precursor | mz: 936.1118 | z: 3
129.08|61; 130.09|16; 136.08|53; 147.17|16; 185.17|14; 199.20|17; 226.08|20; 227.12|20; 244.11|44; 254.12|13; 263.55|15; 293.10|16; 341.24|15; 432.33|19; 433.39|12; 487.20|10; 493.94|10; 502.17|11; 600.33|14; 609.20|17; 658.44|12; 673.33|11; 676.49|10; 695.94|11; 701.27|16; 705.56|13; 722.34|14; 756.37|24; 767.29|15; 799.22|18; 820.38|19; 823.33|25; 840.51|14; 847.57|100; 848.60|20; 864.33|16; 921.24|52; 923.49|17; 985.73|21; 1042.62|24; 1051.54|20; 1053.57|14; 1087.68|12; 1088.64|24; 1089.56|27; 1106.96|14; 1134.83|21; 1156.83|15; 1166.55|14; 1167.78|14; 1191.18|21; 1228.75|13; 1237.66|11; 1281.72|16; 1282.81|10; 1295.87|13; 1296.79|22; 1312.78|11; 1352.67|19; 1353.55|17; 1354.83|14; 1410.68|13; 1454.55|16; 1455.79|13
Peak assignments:
487.20	y4
244.11	y4++
600.33	y5 +L
756.37	y7 +GV
1051.54	y10 +GTH
1166.55	y11 +D
1281.72	y12 +D
1410.68	y13 +E
799.22	y15++ +SV
847.57	y16++ +P
921.24	y17++ +F
985.73	y18++ +E
1106.96	y20++ +EL
293.10	b2 +YE
341.24	y3-H2O
136.08	Imm-Y
1282.81	y12 M+1
Candidates:
1. YEGSGTELEFPSVEDDGTHGVLQLAR (0.99)
Formula: C121H184N32O45
Monoisotopic mass: 2805.3093 Da
Precursor error: +1.5 ppm
Bond coverage: 13 of 25
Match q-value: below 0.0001
Order not fixed by the main ion series: Y1-E2, G3-T6, E7-L8, S12-V13, G17-H19, G20-V21, Q23-R26

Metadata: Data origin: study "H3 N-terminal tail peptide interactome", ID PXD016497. Sampled organism(s): Xenopus laevis. The sample: material: egg extract; extract: biotinylated H3.3 N-terminal tail peptide pull-down, streptavidin beads. Proteins were cut into peptides with trypsin. Instrument: Orbitrap Fusion (fragmentation by HCD). Fragment masses are of low resolution, good to about 0.5 m/z.